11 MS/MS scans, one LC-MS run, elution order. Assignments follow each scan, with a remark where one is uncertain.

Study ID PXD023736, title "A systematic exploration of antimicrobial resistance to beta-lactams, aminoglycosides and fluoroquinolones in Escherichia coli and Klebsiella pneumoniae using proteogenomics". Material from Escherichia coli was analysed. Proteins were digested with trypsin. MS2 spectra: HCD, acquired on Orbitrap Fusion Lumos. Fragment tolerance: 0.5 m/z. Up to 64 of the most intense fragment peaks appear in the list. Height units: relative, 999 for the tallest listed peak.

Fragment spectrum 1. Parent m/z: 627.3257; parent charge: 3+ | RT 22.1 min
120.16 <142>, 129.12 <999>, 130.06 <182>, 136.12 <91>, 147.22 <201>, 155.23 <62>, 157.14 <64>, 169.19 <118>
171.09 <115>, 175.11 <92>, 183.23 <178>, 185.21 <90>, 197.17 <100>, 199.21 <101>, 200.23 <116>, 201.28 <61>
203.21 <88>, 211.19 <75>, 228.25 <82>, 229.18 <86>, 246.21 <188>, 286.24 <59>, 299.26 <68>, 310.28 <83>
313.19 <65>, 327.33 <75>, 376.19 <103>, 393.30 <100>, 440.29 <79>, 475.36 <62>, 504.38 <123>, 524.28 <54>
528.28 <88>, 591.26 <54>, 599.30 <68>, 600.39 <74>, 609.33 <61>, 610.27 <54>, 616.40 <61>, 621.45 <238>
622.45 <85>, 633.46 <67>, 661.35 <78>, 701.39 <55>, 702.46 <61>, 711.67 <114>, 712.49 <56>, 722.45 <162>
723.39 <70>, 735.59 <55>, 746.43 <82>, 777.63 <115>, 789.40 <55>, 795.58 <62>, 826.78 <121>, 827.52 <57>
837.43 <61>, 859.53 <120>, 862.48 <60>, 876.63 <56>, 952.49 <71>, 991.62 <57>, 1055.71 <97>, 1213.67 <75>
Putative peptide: KVVMTGPSKDN(+0.98)TPMFVK
Confidence in the match: confident, 98%
Ions assigned: 120.16 is F immonium, 129.12 is y1-H2O, 147.22 is y1, 197.17 is y3^2, 200.23 is a2, 211.19 is b2-NH3, 228.25 is b2, 229.18 is y2-NH3, 246.21 is y2, 299.26 is a3, 310.28 is b3-NH3 or b9^3, 327.33 is b3, 376.19 is y3-NH3, 393.30 is y3, 440.29 is b4-H2O, 524.28 is y4, 599.30 is b6-NH3, 616.40 is b6, 661.35 is y12^2, 722.45 is y6, 723.39 is y6 isotope, 735.59 is b14-H2O^2, 777.63 is y14^2, 826.78 is y15^2, 837.43 is y7, 876.63 is y16^2, 952.49 is y8

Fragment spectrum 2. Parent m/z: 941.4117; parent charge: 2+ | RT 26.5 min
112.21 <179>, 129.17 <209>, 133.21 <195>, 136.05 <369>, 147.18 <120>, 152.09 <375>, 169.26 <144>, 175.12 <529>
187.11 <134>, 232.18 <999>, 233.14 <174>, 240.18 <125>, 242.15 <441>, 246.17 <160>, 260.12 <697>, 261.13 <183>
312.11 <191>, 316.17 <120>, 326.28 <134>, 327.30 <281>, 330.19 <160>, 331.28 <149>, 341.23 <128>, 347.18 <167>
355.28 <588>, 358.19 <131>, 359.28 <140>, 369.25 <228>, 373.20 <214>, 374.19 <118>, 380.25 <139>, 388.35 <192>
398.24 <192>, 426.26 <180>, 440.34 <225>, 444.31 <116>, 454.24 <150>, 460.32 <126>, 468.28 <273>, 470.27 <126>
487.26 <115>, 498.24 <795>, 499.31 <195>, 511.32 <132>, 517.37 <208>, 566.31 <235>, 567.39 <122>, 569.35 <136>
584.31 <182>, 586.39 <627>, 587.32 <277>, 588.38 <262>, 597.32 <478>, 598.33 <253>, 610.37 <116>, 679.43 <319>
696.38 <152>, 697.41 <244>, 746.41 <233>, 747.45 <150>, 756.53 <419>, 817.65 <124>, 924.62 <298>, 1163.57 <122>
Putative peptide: C(+57.02)VLC(+57.02)GEC(+57.02)ANAC(+57.02)PTGALK isolated at M+1
Confidence in the match: fairly confident, 90%
Runners-up: C(+57.02)VLC(+57.02)GEC(+57.02)AN(+0.98)AC(+57.02)PTGALK [doubtful, 5%]
Either deamidation, or the instrument picked a heavier isotope.
Ions assigned under the best match: 129.17 is y1-H2O, 147.18 is y1, 232.18 is a2, 242.15 is b2-H2O or y2-H2O, 260.12 is b2 or y2, 331.28 is y3, 355.28 is b3-H2O, 373.20 is b3, 388.35 is y4, 569.35 is y6-NH3, 586.39 is y6, 587.32 is y6 isotope, 746.41 is y7

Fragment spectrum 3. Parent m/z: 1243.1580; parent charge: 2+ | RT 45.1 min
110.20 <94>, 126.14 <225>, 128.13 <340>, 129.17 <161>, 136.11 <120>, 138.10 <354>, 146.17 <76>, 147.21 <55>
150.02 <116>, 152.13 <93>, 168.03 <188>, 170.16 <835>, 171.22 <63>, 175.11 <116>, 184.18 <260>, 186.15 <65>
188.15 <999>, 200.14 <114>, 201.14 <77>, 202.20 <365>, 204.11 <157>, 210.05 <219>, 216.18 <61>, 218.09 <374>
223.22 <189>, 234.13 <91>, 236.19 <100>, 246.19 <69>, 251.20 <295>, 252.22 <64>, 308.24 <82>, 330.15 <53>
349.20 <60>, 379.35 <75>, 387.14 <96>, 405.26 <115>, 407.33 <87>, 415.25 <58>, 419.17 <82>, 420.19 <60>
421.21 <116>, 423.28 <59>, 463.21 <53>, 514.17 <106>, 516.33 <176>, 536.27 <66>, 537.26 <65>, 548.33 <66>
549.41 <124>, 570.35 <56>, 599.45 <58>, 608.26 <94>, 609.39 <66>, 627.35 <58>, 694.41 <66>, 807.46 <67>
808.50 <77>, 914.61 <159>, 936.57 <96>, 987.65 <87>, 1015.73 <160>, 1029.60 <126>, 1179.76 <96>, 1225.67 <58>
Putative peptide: HLGVEASLKPTKWDGMLASLDSK isolated at M+2
Confidence in the match: fairly confident, 90%
Ions assigned: 216.18 is y2-H2O, 223.22 is a2, 234.13 is y2, 251.20 is b2, 308.24 is b3, 349.20 is y3, 379.35 is a4, 407.33 is b4, 536.27 is b5, 549.41 is y5, 694.41 is b7, 807.46 is b8, 1015.73 is b10-NH3

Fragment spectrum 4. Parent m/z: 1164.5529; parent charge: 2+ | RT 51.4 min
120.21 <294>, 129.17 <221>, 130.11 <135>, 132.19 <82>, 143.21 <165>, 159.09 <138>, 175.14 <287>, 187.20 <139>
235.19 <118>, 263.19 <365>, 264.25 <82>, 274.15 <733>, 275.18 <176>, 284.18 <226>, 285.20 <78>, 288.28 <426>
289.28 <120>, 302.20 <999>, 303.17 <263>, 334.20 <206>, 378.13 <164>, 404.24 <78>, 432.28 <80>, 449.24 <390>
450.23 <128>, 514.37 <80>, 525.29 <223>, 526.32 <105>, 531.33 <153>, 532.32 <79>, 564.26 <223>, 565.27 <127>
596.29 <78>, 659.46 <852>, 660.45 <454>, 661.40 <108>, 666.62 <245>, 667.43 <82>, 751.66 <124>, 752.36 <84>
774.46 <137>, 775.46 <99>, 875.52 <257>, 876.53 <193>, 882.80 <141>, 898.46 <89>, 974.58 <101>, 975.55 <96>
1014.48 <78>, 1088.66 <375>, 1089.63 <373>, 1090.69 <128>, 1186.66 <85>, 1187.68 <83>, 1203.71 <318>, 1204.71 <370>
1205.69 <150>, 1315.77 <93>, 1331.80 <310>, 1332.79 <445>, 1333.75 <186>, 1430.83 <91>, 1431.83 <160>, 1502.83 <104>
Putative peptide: DWFDFDAVKDNVTDKNELR isolated at M+1
Confidence in the match: tentative, 50%
Runners-up: DWFDFDAVKDN(+0.98)VTDKNELR [tentative, 40%]; DWFDFDAVKDNVTDKN(+0.98)ELR [doubtful, 10%]
Either deamidation, or the instrument picked a heavier isotope.
Ions assigned under the best match: 120.21 is F immonium, 159.09 is W immonium, 175.14 is y1, 274.15 is a2, 284.18 is b2-H2O, 288.28 is y2, 302.20 is b2, 432.28 is b3-NH3, 449.24 is b3, 450.23 is b3 isotope, 514.37 is y4-NH3, 531.33 is y4, 564.26 is b4, 659.46 is y5, 660.45 is y5 isotope, 666.62 is y11^2, 751.66 is y13^2, 774.46 is y6, 875.52 is y7, 882.80 is y15^2, 974.58 is y8, 1088.66 is y9, 1186.66 is y10-NH3, 1203.71 is y10, 1331.80 is y11, 1430.83 is y12

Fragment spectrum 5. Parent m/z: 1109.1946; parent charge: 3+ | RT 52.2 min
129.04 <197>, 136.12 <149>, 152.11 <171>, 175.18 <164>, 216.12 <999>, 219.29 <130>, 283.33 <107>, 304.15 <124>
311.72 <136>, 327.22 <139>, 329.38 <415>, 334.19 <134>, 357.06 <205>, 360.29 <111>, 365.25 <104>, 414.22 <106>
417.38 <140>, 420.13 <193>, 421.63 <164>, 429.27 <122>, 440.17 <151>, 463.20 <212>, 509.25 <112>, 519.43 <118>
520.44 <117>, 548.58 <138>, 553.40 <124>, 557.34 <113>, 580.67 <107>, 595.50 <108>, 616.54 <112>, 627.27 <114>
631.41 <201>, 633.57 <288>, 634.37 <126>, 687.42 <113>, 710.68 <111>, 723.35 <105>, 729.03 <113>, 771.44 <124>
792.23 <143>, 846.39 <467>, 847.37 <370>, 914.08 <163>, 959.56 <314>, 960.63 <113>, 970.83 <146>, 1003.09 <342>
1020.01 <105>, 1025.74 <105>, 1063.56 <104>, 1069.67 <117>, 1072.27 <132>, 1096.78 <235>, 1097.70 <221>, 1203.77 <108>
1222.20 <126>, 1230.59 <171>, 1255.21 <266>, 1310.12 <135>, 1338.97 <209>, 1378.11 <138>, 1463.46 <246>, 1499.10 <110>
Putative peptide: TNLAGLMDGYFHHEASIEGGQHLNVNVMNR isolated at M+1
Confidence in the match: fairly confident, 90%
Ions assigned: 136.12 is Y immonium, 175.18 is y1, 216.12 is b2, 329.38 is b3, 420.13 is y3, 429.27 is a5, 440.17 is b5-NH3, 519.43 is y4, 553.40 is b6-NH3 or b15^3, 580.67 is y16^3, 633.57 is y5, 634.37 is y5 isotope, 846.39 is y7, 959.56 is y8, 960.63 is y8 isotope, 1003.09 is y18^2, 1096.78 is y9, 1255.21 is y22^2, 1378.11 is y24^2, 1463.46 is y26^2, 1499.10 is y27^2

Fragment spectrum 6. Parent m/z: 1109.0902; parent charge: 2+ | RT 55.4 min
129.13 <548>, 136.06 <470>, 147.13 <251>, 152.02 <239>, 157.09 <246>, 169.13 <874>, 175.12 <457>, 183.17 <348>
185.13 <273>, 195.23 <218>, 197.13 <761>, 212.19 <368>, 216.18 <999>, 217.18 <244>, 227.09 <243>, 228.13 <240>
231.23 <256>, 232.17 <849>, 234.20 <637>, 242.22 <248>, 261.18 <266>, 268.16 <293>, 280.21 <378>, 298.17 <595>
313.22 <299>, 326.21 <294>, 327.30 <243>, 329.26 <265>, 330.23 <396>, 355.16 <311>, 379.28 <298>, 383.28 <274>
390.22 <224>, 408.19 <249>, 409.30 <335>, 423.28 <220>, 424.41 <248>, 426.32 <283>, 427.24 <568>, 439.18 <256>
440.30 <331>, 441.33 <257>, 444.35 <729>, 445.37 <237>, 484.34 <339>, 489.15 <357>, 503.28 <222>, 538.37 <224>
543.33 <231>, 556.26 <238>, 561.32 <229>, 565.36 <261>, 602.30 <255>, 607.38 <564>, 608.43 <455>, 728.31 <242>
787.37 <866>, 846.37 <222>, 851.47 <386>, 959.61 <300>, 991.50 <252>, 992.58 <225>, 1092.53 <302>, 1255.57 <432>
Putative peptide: KALQPIYDLLENC(+57.02)DVPISK isolated at M+1
Confidence in the match: fairly confident, 90%
Ions assigned: 129.13 is y1-H2O, 136.06 is Y immonium, 147.13 is y1, 183.17 is b2-NH3, 234.20 is y2, 313.22 is b3, 329.26 is y3-H2O, 423.28 is b4-H2O, 424.41 is b4-NH3, 426.32 is y4-H2O, 444.35 is y4, 445.37 is y4 isotope, 538.37 is b5, 543.33 is y5

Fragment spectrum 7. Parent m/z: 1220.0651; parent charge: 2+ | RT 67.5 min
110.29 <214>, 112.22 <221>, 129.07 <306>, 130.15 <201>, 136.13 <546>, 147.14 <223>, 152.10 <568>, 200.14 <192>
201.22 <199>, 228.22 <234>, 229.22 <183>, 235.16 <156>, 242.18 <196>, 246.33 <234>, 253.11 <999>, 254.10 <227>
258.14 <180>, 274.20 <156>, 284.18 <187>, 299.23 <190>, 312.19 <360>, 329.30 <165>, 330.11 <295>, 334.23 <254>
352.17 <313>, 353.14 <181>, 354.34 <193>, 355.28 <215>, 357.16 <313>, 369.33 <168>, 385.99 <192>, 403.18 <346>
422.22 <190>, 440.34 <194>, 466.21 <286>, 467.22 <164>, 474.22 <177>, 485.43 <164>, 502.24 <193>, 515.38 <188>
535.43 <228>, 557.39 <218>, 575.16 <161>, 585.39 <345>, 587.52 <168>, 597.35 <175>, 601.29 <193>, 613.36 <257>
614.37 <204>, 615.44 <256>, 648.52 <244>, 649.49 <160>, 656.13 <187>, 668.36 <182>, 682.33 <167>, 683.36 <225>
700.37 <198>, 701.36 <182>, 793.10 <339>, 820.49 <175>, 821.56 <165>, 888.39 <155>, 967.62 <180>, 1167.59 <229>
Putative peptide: HDVNFSVAQAAMEAFGDC(+57.02)IEVK isolated at M+1
Confidence in the match: confident, 98%
Ions assigned: 129.07 is y1-H2O, 147.14 is y1, 228.22 is y2-H2O, 235.16 is b2-H2O, 246.33 is y2, 253.11 is b2, 334.23 is b3-H2O, 352.17 is b3, 466.21 is b4, 585.39 is a5, 613.36 is b5, 648.52 is y5, 682.33 is b6-H2O, 683.36 is b6-NH3, 700.37 is b6, 820.49 is y7, 967.62 is y8, 1167.59 is y10

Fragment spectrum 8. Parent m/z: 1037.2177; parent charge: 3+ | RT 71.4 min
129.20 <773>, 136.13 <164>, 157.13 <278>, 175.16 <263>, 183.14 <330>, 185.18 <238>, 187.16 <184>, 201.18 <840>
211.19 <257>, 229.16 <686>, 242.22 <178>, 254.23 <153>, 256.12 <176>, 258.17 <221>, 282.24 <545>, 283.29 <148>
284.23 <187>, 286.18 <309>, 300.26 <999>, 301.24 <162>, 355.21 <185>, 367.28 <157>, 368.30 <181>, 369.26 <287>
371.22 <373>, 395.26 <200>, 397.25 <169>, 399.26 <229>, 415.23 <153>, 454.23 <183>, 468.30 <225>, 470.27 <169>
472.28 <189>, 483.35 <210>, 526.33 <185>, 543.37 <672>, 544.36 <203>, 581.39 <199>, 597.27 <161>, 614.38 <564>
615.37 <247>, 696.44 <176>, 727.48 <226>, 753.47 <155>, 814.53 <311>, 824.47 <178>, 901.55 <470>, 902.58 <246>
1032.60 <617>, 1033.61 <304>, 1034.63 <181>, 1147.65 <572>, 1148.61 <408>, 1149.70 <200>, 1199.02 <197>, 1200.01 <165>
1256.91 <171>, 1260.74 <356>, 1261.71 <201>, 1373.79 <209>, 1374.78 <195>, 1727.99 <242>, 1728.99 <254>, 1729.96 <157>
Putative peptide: EVALGEN(+0.98)GIIEGAKPGTVLIDMSSIAPLASR
Confidence in the match: leaning, 75%
Runners-up: another sequence or form [doubtful, 25%]
Ions assigned: 157.13 is y1-H2O, 175.16 is y1, 201.18 is a2, 211.19 is b2-H2O, 229.16 is b2, 282.24 is b3-H2O, 300.26 is b3, 395.26 is b4-H2O, 470.27 is b5, 526.33 is y5-NH3, 543.37 is y5, 544.36 is y5 isotope, 581.39 is b6-H2O, 614.38 is y6, 615.37 is y6 isotope, 696.44 is b7-H2O, 727.48 is y7, 753.47 is b8-H2O, 814.53 is y8, 901.55 is y9, 902.58 is y9 isotope, 1032.60 is y10, 1033.61 is y10 isotope, 1147.65 is y11, 1199.02 is y24^2, 1260.74 is y12, 1261.71 is y12 isotope, 1373.79 is y13, 1374.78 is y13 isotope, 1727.99 is y17, 1728.99 is y17 isotope

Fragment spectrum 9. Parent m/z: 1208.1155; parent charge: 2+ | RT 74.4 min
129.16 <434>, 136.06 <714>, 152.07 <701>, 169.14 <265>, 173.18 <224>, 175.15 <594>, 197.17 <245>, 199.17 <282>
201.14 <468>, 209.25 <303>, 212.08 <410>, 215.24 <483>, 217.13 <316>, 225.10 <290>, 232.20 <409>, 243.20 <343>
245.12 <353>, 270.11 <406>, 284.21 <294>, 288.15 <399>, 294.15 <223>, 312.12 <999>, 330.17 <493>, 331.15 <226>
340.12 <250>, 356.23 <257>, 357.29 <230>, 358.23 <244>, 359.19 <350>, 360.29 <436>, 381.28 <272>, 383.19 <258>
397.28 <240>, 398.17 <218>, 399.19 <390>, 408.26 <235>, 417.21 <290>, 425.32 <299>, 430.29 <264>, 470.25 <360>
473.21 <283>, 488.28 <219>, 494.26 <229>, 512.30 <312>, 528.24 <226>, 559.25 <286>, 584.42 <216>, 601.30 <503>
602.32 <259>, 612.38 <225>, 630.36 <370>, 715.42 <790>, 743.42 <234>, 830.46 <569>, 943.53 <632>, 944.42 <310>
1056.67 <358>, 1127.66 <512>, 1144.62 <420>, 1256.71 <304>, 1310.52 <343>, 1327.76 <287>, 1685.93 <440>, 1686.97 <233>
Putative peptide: EISLSEAPNFAEAIIN(+0.98)NQIQGR
Confidence in the match: leaning, 75%
Runners-up: EISLSEAPNFAEAIINN(+0.98)QIQGR [doubtful, 20%]
These differ only in where the modification sits.
Ions assigned under the best match: 175.15 is y1, 215.24 is a2, 225.10 is b2-H2O, 232.20 is y2, 243.20 is b2, 312.12 is b3-H2O, 330.17 is b3, 360.29 is y3, 425.32 is b4-H2O, 473.21 is y4, 512.30 is b5-H2O, 584.42 is y5-NH3, 601.30 is y5, 602.32 is y5 isotope, 715.42 is y6, 830.46 is y7, 943.53 is y8, 944.42 is y8 isotope, 1056.67 is y9, 1127.66 is y10, 1256.71 is y11, 1327.76 is y12, 1685.93 is y15, 1686.97 is y15 isotope

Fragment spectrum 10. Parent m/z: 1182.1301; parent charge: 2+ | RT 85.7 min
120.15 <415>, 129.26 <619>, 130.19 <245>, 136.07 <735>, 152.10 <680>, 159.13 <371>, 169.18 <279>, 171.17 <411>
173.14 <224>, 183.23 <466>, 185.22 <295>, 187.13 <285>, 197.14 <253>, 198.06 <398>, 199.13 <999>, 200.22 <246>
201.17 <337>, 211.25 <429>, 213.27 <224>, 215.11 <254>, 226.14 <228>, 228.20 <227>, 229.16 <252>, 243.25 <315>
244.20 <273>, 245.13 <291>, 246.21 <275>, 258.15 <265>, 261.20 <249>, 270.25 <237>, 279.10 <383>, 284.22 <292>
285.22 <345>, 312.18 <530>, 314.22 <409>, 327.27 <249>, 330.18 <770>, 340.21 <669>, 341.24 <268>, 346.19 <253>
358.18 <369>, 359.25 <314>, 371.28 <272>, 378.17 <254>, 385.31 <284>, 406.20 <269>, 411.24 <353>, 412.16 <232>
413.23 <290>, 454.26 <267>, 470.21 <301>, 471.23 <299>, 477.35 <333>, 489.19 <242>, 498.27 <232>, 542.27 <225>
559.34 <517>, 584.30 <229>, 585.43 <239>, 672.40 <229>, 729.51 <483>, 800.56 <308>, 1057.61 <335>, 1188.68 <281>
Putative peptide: VVMM(+15.99)PLEASSLMGSIAGIAELVK isolated at M+1
Confidence in the match: leaning, 65%
Runners-up: VVM(+15.99)MPLEASSLMGSIAGIAELVK isolated at M+1 [doubtful, 25%]; VVMMPLEASSLM(+15.99)GSIAGIAELVK isolated at M+1 [doubtful, 5%]
These differ only in where the modification sits.
Ions assigned under the best match: 171.17 is a2, 199.13 is b2, 228.20 is y2-H2O, 229.16 is y2-NH3, 246.21 is y2, 312.18 is b3-H2O, 330.18 is b3, 477.35 is b4, 542.27 is y5-NH3, 559.34 is y5, 672.40 is y6, 729.51 is y7, 800.56 is y8, 1057.61 is y11, 1188.68 is y12

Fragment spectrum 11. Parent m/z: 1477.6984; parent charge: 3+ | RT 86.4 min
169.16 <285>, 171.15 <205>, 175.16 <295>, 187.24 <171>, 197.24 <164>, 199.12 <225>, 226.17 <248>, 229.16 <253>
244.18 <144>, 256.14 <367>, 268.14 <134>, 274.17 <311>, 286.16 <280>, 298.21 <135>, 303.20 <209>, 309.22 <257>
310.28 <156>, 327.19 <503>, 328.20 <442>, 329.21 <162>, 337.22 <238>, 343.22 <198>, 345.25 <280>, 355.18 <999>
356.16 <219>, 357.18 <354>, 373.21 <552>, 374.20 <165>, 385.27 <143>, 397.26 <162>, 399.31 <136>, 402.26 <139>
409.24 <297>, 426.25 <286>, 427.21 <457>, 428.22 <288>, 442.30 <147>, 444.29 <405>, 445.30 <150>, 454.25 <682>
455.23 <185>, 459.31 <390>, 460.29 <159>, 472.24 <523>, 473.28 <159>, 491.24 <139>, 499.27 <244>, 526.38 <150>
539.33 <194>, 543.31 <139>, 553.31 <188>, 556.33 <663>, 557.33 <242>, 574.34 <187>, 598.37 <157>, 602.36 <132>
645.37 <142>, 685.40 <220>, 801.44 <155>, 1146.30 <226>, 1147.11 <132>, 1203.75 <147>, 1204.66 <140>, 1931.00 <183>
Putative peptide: EGSVVVPVC(+57.02)AAVEADIAELDDEERDEFMQELGLEEPGLNR isolated at M+1
Confidence in the match: fairly confident, 85%
Runners-up: EGSVVVPVC(+57.02)AAVEADIAELDDEERDEFMQ(+0.98)ELGLEEPGLNR [doubtful, 5%]
Either deamidation, or the instrument picked a heavier isotope.
Ions assigned under the best match: 169.16 is b2-H2O, 175.16 is y1, 187.24 is b2 or b4^2, 256.14 is b3-H2O, 274.17 is b3, 286.16 is b6^2, 343.22 is y6^2, 345.25 is a4, 355.18 is b4-H2O, 356.16 is b4-H2O isotope, 373.21 is b4, 374.20 is b4 isotope, 385.27 is y3-NH3, 402.26 is y3, 442.30 is y4-NH3, 444.29 is a5, 454.25 is b5-H2O, 455.23 is b5-H2O isotope, 459.31 is y4, 460.29 is y4 isotope, 472.24 is b5, 473.28 is b5 isotope, 539.33 is y5-NH3, 543.31 is a6, 553.31 is b6-H2O, 556.33 is y5, 557.33 is y5 isotope, 685.40 is y6, 1146.30 is y19^2, 1203.75 is y20^2